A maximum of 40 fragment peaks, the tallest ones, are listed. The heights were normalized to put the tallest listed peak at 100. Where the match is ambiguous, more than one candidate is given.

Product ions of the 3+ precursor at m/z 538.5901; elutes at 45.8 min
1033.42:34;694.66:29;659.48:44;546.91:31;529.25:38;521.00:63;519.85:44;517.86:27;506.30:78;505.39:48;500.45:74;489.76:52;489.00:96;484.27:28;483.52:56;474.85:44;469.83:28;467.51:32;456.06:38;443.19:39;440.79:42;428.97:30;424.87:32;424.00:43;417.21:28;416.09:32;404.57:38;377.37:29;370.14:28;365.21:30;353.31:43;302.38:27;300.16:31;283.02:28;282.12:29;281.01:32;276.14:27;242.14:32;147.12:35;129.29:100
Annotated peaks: y1 +K 147.12, y2 +E 276.14, y3 +T 377.37, y4 +K 505.39, b4 370.14, b5 +I 483.52, b5²⁺ 242.14, y13-H3PO4²⁺ 694.66, b3²⁺ or y1-H2O 129.29, precursor-H3PO4³⁺ 506.30
Leading candidate: KAGLINDDS[+79.9663]DKTEK
ID confidence: 98%
Chemical formula: C63H109N18O29P | Theoretical neutral mass: 1612.7345 Da | Precursor mass error: +8.6 ppm | Backbone bonds with an ion: 6 of 13 | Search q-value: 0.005 | Protein: 27S pre-rRNA (guanosine(2922)-2'-O)-methyltransferase (SPB1, P25582) | Protein's organism: Saccharomyces cerevisiae | Precursor neutral mass: 1612.748 Da

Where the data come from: The sample material stems from Saccharomyces cerevisiae. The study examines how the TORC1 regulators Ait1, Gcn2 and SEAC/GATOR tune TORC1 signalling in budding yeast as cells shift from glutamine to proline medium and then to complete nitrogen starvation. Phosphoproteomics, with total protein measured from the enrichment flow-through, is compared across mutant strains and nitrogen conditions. Digested with trypsin. The data come from Orbitrap Fusion Lumos. Fragment masses are of low resolution, good to about 0.5 m/z.